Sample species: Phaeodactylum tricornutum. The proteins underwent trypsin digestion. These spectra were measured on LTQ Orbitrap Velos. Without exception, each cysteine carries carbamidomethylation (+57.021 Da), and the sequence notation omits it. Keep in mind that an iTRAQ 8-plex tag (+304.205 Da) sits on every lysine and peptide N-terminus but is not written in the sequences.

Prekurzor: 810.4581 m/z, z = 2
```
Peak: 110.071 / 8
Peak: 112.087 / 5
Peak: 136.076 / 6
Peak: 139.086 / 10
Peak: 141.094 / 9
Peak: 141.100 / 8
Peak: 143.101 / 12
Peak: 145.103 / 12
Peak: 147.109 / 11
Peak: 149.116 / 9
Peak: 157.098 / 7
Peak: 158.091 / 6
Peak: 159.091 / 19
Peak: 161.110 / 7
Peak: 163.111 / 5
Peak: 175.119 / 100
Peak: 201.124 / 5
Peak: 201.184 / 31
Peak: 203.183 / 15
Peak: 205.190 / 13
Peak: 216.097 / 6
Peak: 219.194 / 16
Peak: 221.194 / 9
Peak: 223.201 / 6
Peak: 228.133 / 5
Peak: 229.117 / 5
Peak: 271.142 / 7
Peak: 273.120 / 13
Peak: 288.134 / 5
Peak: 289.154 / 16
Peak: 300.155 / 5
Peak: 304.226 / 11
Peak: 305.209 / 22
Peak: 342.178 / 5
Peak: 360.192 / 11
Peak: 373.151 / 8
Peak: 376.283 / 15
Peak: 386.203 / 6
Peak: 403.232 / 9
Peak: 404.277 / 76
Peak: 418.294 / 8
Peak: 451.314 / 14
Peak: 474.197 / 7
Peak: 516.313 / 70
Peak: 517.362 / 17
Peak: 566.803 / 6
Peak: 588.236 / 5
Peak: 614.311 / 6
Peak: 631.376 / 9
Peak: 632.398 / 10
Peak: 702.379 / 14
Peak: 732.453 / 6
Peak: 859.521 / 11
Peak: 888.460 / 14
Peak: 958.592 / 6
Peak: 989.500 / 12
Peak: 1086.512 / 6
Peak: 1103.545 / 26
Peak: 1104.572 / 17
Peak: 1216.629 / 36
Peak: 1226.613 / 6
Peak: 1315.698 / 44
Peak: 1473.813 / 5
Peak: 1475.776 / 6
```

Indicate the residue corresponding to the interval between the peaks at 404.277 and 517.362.
That is a gap of 113.085, so it matches leucine or isoleucine (L/I) (residue mass 113.084).

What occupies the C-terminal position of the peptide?
Arginine (R)

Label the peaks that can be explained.
175.119 (y(1) +R); 403.232 (y(3) +IN(+0.98)); 516.313 (y(4) +I); 702.379 (y(6) +AD); 888.460 (y(7) +W); 989.500 (y(8) +T); 1103.545 (y(9) +N); 1216.629 (y(10) +I); 404.277 (b(1) +V); 517.362 (b(2) +I); 732.453 (b(4) +NT); 158.091 (y(1)-NH3); 273.120 (y(2)-NH3); 386.203 (y(3)-NH3); 614.311 (y(5)-NH3); 1086.512 (y(9)-NH3); 376.283 (a(1)); 201.124 (internal DI-CO); 216.097 (internal NT); 228.133 (internal IN); 229.117 (internal DI); 288.134 (internal TW); 300.155 (internal ADI); 373.151 (internal WAD); 474.197 (internal TWAD); 112.087 (Imm-R-NH3); 159.091 (Imm-W)

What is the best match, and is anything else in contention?
VINTWADIIN(+0.98)R, 0.99

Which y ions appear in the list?
y1, y3, y4, y6, y7, y8, y9 and y10.

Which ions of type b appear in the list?
b1, b2 and b4.

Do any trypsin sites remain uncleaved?
Zero.